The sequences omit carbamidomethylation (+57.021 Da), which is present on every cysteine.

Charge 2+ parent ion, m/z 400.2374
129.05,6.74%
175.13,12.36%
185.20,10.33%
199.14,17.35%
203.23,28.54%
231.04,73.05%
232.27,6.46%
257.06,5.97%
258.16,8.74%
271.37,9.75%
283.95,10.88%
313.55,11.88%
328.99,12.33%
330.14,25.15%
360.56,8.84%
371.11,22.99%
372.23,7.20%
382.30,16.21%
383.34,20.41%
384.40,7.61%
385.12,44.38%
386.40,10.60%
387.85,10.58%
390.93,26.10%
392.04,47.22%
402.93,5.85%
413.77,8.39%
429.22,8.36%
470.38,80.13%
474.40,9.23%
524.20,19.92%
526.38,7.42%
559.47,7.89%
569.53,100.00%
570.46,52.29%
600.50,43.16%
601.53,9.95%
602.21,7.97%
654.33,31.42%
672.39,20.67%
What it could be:
#1 TEVVPVR (confidence 0.98)
Modified residues: none
Formula: C35H62N10O11
Precursor mass error: +0.4 ppm
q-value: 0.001
Source protein: Glucose-6-phosphate/phosphate translocator (Os08g0187800, A0A0P0XCJ5)
Taxon: Oryza sativa
Labelled peaks: y1 = 175.13; a2 = 203.23; b2 = 231.04; y2-NH3 = 257.06; b3 = 330.14; y3 = 371.11; y3 isotope = 372.23; prec-NH3++ = 392.04; b4 = 429.22; y4 = 470.38; b5 = 526.38; y5 = 569.53

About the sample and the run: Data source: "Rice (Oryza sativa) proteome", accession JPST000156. The biological source of the sample is Oryza sativa. Sample conditions: material: undifferentiated cultured cells; extract: tryptic digest. Digestion enzyme: trypsin. Mass spectrometer: LTQ Orbitrap. Fragment masses are of low resolution, good to about 0.5 m/z.